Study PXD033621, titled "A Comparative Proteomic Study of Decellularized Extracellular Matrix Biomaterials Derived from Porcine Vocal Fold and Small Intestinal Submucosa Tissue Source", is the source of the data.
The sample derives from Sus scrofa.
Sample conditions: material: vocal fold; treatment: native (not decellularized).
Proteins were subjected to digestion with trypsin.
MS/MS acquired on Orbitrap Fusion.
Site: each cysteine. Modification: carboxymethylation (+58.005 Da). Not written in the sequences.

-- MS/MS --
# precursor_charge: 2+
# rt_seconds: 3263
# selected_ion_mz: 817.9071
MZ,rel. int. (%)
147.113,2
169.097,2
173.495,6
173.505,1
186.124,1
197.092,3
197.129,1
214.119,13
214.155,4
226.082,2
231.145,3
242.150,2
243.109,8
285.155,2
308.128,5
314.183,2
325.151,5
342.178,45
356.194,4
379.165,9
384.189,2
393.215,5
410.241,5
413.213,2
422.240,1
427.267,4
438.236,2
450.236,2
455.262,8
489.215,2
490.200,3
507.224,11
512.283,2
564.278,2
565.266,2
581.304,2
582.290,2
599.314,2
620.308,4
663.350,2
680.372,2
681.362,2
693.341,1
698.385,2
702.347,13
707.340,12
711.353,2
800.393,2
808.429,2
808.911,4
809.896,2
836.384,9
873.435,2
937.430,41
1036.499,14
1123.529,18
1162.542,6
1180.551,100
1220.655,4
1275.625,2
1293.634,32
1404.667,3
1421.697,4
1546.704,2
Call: VNQIGSVTESIQACK [50%] or VNQIGSVTESLQACK [50%]
The I/L forms fit the peaks equally well.
Assigned peaks for the first candidate:
147.11	y1+
308.13	y2+
379.17	y3+
507.22	y4+
620.31	y5+
707.34	y6+
836.38	y7+
937.43	y8+
1036.50	y9+
1123.53	y10+
1180.55	y11+
1293.63	y12+
1421.70	y13+
711.35	y13++
214.12	b2+
342.18	b3+
455.26	b4+
512.28	b5+
599.31	b6+
698.39	b7+
489.22	y4-H2O+
490.20	y4-NH3+
1162.54	y11-H2O+
1275.63	y12-H2O+
1404.67	y13-NH3+
702.35	y13-H2O++
197.09	b2-NH3+
325.15	b3-NH3+
438.24	b4-NH3+
581.30	b6-H2O+
582.29	b6-NH3+
680.37	b7-H2O+
681.36	b7-NH3+
186.12	a2+
314.18	a3+
427.27	a4+
214.16	int. QI-CO
242.15	int. QI
243.11	int. NQ
356.19	int. NQI
413.21	int. NQIG